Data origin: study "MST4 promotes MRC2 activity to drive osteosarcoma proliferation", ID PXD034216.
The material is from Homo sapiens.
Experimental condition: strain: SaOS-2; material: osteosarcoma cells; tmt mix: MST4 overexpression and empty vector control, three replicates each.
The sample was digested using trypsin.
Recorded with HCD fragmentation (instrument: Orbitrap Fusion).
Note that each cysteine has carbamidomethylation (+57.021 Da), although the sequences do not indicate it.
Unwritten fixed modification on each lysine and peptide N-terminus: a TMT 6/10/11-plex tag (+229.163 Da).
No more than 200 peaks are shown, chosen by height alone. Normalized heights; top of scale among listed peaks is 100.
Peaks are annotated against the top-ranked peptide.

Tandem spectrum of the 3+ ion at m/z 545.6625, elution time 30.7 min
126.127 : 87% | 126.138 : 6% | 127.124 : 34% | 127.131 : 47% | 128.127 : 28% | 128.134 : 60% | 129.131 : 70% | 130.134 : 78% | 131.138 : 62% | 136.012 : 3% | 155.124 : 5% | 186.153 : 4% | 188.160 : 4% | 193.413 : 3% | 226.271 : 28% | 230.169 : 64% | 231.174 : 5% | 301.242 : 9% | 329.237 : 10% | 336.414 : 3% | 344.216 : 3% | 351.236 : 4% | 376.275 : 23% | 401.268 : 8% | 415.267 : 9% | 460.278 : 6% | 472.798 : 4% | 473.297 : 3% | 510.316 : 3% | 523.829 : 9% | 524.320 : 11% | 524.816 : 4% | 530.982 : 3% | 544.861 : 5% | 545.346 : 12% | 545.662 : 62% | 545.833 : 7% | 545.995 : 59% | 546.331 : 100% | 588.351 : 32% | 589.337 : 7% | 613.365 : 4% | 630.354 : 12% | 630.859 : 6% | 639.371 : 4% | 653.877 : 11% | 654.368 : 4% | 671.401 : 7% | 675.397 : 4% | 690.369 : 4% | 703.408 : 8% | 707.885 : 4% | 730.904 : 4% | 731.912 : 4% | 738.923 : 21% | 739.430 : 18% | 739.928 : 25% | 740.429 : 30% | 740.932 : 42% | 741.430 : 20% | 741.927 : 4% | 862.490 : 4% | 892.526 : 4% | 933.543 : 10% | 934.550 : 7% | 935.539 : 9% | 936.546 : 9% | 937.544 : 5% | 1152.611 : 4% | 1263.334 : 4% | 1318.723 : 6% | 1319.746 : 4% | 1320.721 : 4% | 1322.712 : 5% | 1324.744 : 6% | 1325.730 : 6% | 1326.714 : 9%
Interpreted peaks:
376.275,y1
588.351,y3
523.829,y5 2+
653.877,y7 2+
329.237,b1
460.278,b2
690.369,b4
524.320,b5 2+
630.354,b7 2+
301.242,a1
545.662,prec 3+
230.169,cleaved tag
126.127,tag reporter
127.124,tag reporter
127.131,tag reporter
128.127,tag reporter
128.134,tag reporter
129.131,tag reporter
130.134,tag reporter
131.138,tag reporter
231.174,cleaved tag isotope
545.995,prec 3+ isotope
546.331,prec 3+ 2nd isotope
630.859,b7 2+ isotope
Proposed peptides:
- VMETKPDK (99%)
Modified residues: only the fixed ones | Elemental formula: C64[13C]12H130N13[15N]3O20S | Mass error: -1.5 ppm | Cleavages seen: 6 of 7 | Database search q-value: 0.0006 | Species: Homo sapiens | Observed mass: 1633.966 Da | Order not fixed by the main ion series: P6-D7